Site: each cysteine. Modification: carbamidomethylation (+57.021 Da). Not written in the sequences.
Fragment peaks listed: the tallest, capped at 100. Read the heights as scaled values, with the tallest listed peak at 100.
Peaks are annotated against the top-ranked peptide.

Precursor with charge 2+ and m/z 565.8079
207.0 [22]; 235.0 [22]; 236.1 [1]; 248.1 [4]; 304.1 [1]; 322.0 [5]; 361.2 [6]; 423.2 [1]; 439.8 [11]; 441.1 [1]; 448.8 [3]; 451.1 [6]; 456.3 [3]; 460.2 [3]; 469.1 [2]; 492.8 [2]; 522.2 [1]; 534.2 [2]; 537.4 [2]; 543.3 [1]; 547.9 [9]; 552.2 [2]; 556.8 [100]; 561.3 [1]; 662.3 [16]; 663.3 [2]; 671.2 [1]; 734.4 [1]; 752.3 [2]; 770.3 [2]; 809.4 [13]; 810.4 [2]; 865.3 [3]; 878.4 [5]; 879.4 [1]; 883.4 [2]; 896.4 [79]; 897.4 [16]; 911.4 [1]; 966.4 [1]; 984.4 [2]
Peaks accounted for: 207.0: a2 | 235.0: b2 | 248.1: y2 | 304.1: b3-H2O | 322.0: b3 | 361.2: y3 | 439.8: y8-H2O^2 | 448.8: y8^2 | 451.1: b4-H2O | 460.2: y4 | 469.1: b4 | 552.2: b5-H2O | 556.8: parent-H2O^2 | 662.3: y6 | 663.3: y6+i | 671.2: b6 | 752.3: b7-H2O | 770.3: b7 | 809.4: y7 | 810.4: y7+i | 865.3: b8-H2O | 878.4: y8-H2O | 883.4: b8 | 896.4: y8 | 897.4: y8+i | 966.4: b9-H2O | 984.4: b9
Peptide candidates:
  SFSFTTVLTK | near certain
PTMs: none
Molecular formula: C53H83N11O16
Monoisotopic mass: 1129.6019 Da
Precursor mass error: -0.6 ppm
Matched intensity: 92%
Cleavages seen: 7 of 9
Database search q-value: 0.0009
Measured neutral mass: 1129.601 Da
Order not shown by the fragments: S1-F2

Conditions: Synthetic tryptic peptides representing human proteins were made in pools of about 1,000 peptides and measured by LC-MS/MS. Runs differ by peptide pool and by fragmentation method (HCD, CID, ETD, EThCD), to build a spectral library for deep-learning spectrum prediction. Sample conditions: run type: standard; material: synthetic tryptic peptide pool. Which instrument and fragmentation? Orbitrap Fusion ETD and CID. Fragments were measured at unit resolution, so match them within 0.5 m/z. The sample consists of synthetic peptides.